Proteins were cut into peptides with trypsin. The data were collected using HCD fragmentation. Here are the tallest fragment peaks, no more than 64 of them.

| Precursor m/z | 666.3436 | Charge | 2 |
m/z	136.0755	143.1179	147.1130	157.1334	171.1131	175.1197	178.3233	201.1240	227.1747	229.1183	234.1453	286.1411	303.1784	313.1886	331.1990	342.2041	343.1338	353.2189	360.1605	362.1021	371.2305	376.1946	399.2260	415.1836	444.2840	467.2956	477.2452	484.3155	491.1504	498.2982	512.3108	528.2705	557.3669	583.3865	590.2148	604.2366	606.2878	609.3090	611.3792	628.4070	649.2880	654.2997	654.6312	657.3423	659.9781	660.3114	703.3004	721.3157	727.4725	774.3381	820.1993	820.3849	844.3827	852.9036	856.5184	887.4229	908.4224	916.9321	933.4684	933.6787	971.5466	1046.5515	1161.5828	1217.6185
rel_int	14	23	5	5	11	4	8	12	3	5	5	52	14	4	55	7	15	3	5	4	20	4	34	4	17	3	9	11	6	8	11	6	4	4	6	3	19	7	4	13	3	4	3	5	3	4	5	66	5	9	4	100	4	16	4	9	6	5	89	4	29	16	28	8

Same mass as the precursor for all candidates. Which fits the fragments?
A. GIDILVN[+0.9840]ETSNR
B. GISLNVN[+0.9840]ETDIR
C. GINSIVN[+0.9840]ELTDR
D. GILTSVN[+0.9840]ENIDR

GIDILVN[+0.9840]ETSNR, listed as A.

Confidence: confident
Marked peaks:
175.1197 → y1
376.1946 → y3
477.2452 → y4
606.2878 → y5
721.3157 → y6
820.3849 → y7
933.4684 → y8
1046.5515 → y9
1161.5828 → y10
171.1131 → b2
286.1411 → b3
399.2260 → b4
512.3108 → b5
611.3792 → b6
703.3004 → y6-H2O
143.1179 → a2
371.2305 → a4
484.3155 → a5
583.3865 → a6
657.3423 → precursor-H2O++
201.1240 → internal ID-CO
227.1747 → internal IL
229.1183 → internal ID
342.2041 → internal IDI